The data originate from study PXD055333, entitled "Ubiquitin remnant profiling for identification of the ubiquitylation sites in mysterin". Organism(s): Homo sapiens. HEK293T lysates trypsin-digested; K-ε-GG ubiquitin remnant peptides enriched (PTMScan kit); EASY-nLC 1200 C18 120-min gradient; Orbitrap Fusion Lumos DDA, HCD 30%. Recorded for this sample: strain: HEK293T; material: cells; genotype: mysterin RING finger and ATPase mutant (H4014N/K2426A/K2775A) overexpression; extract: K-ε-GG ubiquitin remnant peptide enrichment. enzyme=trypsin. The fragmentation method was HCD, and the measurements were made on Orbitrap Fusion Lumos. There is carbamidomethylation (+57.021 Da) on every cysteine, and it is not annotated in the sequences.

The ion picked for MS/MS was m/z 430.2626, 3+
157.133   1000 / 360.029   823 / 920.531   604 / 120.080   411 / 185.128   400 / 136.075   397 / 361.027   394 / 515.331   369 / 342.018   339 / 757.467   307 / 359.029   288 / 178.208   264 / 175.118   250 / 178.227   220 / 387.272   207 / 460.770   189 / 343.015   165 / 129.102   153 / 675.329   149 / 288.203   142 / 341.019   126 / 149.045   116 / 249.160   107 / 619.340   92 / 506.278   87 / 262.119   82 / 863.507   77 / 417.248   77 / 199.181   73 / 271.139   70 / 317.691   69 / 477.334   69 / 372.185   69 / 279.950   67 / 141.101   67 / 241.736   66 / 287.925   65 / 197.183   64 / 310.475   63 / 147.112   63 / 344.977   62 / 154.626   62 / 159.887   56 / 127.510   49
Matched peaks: 136.075 imm. Y, 157.133 a2, 175.118 y1, 185.128 b2, 288.203 y2, 387.272 y3, 460.770 y6²⁺, 515.331 y4, 757.467 y5, 920.531 y6
Call: ALAIYK(gg)QVLR
Estimated probability: 99%
Elemental formula: C59H101N17O15
Theoretical neutral mass: 1287.7663 Da
Mass error: -0.3 ppm
Cleavages seen: 7 of 9
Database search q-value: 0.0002
Protein: RNA polymerase-associated protein CTR9 homolog (CTR9, Q6PD62)